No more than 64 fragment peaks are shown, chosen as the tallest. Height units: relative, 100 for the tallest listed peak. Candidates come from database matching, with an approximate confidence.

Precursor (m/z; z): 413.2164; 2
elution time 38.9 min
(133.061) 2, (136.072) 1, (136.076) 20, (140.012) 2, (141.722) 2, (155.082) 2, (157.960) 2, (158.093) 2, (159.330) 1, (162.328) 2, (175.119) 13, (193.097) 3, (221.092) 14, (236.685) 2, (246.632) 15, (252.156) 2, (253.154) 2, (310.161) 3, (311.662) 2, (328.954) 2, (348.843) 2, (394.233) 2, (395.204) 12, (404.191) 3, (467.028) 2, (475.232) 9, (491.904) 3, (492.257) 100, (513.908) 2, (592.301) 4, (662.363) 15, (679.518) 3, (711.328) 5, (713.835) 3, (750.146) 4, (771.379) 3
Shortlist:
* YGIPGYR [0.99]
Modifications: none | Monoisotopic mass: 824.4181 Da | Mass error: +0.2 ppm | Explained intensity: 77% | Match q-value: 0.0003 | From protein: Glutamate synthase (THSYN_22505, A0A2K8UD26) | Position in protein: 187-193 | Species: Candidatus Thiodictyon | Stretches of unproven order: G5-Y6
Labelled peaks:
y1: 175.119
y3: 395.204
y4: 492.257
y4^2+: 246.632
y6: 662.363
b2: 221.092
y1-NH3: 158.093
y4-NH3: 475.232
a2: 193.097
int PG: 155.082
immonium Y: 136.076

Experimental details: The sample derives from Candidatus Thiodictyon syntrophicum str. Cad16. Experimental condition: strain: Cad16T; genome: GCA_002813775.1; material: cells from in situ dialysis bag culture; medium: autotrophic Pfennig's medium II; setting: Lake Cadagno chemocline, in situ. Digest: trypsin. Fragmentation was carried out by HCD, with Q Exactive as the instrument.